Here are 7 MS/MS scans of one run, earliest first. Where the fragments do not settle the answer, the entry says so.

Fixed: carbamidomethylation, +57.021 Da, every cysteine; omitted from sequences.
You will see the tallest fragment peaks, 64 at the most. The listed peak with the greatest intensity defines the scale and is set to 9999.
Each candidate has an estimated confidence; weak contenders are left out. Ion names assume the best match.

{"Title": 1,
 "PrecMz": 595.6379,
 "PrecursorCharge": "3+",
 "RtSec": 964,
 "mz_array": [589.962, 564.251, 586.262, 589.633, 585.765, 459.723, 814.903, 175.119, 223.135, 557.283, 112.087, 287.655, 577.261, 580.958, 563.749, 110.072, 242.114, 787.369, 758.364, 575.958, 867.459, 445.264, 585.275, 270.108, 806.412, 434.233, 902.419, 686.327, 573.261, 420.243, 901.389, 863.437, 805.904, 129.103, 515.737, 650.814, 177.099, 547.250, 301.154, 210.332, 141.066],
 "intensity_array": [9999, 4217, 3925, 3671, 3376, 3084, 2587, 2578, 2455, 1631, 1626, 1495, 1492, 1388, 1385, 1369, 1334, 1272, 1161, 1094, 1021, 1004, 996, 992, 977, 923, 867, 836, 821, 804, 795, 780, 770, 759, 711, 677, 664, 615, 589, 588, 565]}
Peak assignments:
  175.119 y1 +R
  445.264 y3 +NR
  223.135 y3++
  287.655 y4++ +E
  459.723 y7++ +NTE
  650.814 y11++
  758.364 y13++ +QS
  814.903 y14++ +L
  867.459 b8
  434.233 b8++
  805.904 b14++
  557.283 y4-NH3
  686.327 y5-NH3
  787.369 y6-NH3
  515.737 y8-NH3++
  585.275 y10-H2O++
  585.765 y10-NH3++
  589.633 precursor-H2O+++
  589.962 precursor-NH3+++
  141.066 internal GT[-18.0106]
  270.108 internal GT[-18.0106]E
  112.087 immonium R-NH3
  586.262 y10-NH3++ M+1
  806.412 b14++ M+1
Plausible peptides:
- RLQSIGT[-18.0106]ENTEENRR (60%)
- RLQSIGTE[-18.0106]NTEENRR (25%)
The fragments leave the site open.
Observed mass: 1783.892 Da

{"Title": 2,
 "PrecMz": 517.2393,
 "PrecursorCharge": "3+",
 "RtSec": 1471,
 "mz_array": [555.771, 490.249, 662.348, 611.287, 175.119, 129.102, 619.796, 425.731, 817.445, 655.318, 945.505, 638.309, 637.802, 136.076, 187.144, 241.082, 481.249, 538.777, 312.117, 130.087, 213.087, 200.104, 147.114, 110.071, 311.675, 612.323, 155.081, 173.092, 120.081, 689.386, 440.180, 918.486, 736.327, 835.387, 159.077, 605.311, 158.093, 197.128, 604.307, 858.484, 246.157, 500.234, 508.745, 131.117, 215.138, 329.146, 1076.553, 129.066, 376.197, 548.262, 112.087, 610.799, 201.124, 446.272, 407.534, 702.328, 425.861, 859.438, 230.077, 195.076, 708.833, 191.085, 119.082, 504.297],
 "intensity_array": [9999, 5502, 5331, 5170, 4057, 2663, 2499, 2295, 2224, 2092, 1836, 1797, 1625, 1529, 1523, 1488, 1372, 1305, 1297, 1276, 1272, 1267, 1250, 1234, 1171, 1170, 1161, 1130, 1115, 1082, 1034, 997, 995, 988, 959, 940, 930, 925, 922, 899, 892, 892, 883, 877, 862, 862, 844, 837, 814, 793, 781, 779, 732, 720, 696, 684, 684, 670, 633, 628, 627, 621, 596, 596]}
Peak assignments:
  175.119 y1 +R
  311.675 y4++ +QYR
  376.197 y5++ +E
  425.731 y6++ +V
  490.249 y7++ +E
  555.771 y8++ +M
  619.796 y9++ +Q
  655.318 y10++ +A
  241.082 b2 +[-18.0106]-EE
  312.117 b3 +A
  440.180 b4 +Q
  158.093 y1-NH3
  605.311 y4-NH3
  481.249 y7-H2O++
  610.799 y9-H2O++
  611.287 y9-NH3++
  213.087 a2
  200.104 internal AQ
  329.146 internal EAQ
  112.087 immonium R-NH3
  136.076 immonium Y
Plausible peptides:
- [-18.0106]-EEAQMEVEQYRR (75%)
Observed mass: 1548.696 Da

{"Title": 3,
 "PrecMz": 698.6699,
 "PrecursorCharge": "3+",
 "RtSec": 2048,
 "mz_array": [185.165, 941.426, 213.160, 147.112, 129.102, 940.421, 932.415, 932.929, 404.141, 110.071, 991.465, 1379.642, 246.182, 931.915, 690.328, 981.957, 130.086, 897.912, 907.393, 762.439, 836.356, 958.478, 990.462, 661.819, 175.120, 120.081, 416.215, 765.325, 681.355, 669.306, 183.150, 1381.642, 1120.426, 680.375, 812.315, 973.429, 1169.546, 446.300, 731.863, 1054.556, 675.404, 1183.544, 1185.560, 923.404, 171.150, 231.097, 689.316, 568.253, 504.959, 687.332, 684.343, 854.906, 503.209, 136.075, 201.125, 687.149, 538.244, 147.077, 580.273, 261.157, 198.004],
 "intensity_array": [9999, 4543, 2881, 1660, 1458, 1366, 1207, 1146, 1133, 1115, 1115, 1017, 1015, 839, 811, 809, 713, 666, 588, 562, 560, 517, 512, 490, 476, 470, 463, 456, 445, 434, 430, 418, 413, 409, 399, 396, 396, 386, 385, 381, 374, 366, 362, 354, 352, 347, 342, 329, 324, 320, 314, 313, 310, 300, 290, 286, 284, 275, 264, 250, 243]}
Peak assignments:
  147.112 y1 +K
  246.182 y2 +V
  446.300 y4 +SL
  675.404 y6 +TQ
  762.439 y7 +S
  1054.556 y9 +EY
  661.819 y11++ +H[+15.9949]D
  1379.642 y12 +G
  690.328 y12++
  897.912 y16++
  941.426 y17++ +S
  213.160 b2 +IV
  129.102 y1-H2O
  130.086 y1-NH3
  932.415 y17-H2O++
  932.929 y17-NH3++
  981.957 y18-H2O++
  185.165 a2
  201.125 internal SL
  404.141 internal SSND
  110.071 immonium H
  136.075 immonium Y
Plausible peptides:
- IVSSNDVGH[+15.9949]DEYSTQSLVK (55%)
Observed mass: 2092.988 Da

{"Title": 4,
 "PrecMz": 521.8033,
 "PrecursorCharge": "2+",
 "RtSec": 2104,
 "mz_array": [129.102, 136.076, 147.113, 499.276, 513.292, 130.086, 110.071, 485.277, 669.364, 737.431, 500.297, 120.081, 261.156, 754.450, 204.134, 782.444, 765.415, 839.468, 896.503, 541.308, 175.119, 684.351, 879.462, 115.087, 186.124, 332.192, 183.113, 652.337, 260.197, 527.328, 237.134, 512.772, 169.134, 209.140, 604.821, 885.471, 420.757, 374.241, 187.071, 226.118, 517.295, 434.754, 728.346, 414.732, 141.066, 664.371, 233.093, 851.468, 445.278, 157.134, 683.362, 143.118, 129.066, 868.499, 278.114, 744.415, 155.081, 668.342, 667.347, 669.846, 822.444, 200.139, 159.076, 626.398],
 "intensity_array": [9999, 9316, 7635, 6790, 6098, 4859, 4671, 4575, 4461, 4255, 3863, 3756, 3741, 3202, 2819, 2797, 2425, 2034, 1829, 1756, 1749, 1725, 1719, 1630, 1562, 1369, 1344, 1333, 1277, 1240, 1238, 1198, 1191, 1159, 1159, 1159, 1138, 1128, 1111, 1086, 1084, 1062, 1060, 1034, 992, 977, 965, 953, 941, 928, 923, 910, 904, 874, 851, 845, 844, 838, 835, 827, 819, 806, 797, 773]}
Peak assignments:
  147.113 y1 +K
  204.134 y2 +G
  261.156 y3 +G
  374.241 y4 +L
  744.415 y7 +IEQ
  541.308 b4
  669.364 b5 +Q
  782.444 b6 +L
  839.468 b7 +G
  896.503 b8 +G
  129.102 y1-H2O
  130.086 y1-NH3
  186.124 y2-H2O
  485.277 y5-NH3
  652.337 b5-NH3
  765.415 b6-NH3
  822.444 b7-NH3
  879.462 b8-NH3
  868.499 a8
  513.292 precursor-NH3++
Plausible peptides:
- [+43.0058]-RVIEQLGGK (80%)
Observed mass: 1041.592 Da

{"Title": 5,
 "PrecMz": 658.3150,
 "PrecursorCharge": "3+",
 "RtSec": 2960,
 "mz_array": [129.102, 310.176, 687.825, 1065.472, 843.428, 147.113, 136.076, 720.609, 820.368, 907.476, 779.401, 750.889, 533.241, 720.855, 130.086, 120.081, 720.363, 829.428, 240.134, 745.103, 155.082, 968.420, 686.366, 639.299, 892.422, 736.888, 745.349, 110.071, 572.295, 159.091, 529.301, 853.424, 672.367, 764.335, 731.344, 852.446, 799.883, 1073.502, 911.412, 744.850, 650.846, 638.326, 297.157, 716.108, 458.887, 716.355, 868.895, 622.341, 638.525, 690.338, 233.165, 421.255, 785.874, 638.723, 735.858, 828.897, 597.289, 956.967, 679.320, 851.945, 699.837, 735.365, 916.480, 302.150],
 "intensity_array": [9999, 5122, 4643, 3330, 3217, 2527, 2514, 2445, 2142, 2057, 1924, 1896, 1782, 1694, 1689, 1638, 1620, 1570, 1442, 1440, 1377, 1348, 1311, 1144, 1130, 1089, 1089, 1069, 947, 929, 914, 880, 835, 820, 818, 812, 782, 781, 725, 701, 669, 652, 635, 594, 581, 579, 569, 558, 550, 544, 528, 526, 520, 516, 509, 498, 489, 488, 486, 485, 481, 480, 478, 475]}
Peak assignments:
  147.113 y1 +K
  310.176 y2 +Y
  853.424 y8
  1073.502 y10 +GY
  639.299 y12++ +GF
  687.825 y13++ +P
  129.102 y1-H2O
  130.086 y1-NH3
  679.320 b7-NH3
  302.150 internal PGF
  120.081 immonium F
  136.076 immonium Y
Plausible peptides:
- GAEGQRPGFGYGGRASDYK (90%)
Molecular formula: C85H125N27O28
Observed mass: 1971.923 Da
Cleavage: one end was not made by the enzyme
Order taken from the database: G1-R6, G8-F9, G10-Y11, G12-D17

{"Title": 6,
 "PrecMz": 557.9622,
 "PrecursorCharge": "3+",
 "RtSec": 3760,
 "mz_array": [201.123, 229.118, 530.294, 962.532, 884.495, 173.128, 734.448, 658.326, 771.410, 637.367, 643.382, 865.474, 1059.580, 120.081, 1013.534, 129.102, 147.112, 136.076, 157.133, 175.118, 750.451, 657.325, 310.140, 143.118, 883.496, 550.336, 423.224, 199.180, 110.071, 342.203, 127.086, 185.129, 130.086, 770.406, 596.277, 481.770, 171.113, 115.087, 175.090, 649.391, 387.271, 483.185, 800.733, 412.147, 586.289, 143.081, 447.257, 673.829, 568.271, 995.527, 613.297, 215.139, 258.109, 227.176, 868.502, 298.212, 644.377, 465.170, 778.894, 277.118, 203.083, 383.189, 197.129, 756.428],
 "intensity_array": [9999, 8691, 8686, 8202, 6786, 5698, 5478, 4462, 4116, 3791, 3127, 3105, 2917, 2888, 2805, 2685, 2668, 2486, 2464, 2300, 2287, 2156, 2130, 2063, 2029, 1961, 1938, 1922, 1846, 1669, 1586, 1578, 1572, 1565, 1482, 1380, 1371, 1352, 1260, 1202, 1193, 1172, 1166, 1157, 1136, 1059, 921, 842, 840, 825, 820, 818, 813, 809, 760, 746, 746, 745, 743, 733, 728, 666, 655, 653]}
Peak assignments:
  175.118 y1 +R
  387.271 y3 +IV
  550.336 y4 +Y
  637.367 y5 +S
  750.451 y6 +L
  865.474 y7 +D
  962.532 y8 +P
  481.770 y8++
  1059.580 y9 +P
  530.294 y9++
  143.081 b2 +AA
  258.109 b3 +N[+0.9840]
  613.297 b7
  412.147 b5-NH3
  483.185 b6-NH3
  115.087 a2
  310.140 internal PPD
  423.224 internal LPPD
  136.076 immonium Y
Plausible peptides:
- AAN[+0.9840]NGALPPDLSYIVR (80%)
- AANN[+0.9840]GALPPDLSYIVR (15%)
The fragments leave the site open.
Observed mass: 1670.865 Da

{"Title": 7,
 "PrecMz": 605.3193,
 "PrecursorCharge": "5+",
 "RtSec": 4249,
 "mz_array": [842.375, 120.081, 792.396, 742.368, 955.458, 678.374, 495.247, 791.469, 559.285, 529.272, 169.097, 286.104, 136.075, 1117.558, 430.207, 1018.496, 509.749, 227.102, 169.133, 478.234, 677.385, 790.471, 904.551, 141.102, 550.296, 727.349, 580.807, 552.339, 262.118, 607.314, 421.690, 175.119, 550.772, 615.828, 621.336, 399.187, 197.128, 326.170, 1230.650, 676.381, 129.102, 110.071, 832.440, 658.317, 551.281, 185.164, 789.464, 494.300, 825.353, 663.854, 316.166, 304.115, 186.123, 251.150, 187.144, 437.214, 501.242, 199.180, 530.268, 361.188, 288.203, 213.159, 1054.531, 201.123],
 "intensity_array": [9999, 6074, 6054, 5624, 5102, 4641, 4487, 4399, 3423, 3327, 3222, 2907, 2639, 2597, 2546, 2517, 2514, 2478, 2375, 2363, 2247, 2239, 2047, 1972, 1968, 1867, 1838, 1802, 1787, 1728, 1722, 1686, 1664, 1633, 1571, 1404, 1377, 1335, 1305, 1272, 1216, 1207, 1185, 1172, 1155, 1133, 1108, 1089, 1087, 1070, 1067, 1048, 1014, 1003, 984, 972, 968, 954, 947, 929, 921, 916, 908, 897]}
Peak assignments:
  727.349 y8
  842.375 y9 +N[+0.9840]
  421.690 y9++
  955.458 y10 +I
  478.234 y10++
  1054.531 y11 +V
  658.317 y13++ +FN
  742.368 y15++ +PA
  495.247 y15+++
  251.150 b2 +HI
  437.214 b4 +AD
  550.296 b5 +L
  621.336 b6 +A
  792.396 b8 +GN
  1018.496 b10 +PE
  509.749 b10++
  1117.558 b11 +V
  559.285 b11++
  1230.650 b12 +I
  615.828 b12++
  129.102 y1-H2O
  825.353 y9-NH3
  501.242 b10-NH3++
  550.772 b11-NH3++
  607.314 b12-NH3++
  663.854 b13-NH3++
  141.102 internal PA-CO
  169.097 internal PA
  169.133 internal PV-CO
  185.164 internal VI-CO
  197.128 internal PV
  213.159 internal VI
  227.102 internal PE
  262.118 internal FN
  316.166 internal PAF
  326.170 internal PEV
  361.188 internal FNV
  430.207 internal PAFN
  529.272 internal PAFNV
  552.339 internal PEVIL
  110.071 immonium H
  120.081 immonium F
Plausible peptides:
- HIADLAGNPEVILPVPAFNVIN[+0.9840]GGSHAGNK (90%)
Molecular formula: C135H212N38O41
Observed mass: 3021.560 Da
Order taken from the database: H1-I2, A3-D4, G7-N8, P9-E10, L13-V15, P16-A17, F18-N19, G23-K30

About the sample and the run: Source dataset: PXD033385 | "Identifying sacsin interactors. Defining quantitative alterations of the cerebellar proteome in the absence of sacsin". Species listed for the study: Homo sapiens and Mus musculus. The sample: strain: C57BL/6; material: cerebellum; genotype: wild type; extract: whole tissue lysate (8 M urea); method: Orbitrap Exploris 480. The enzyme used for digestion was trypsin. Fragmentation was carried out by HCD.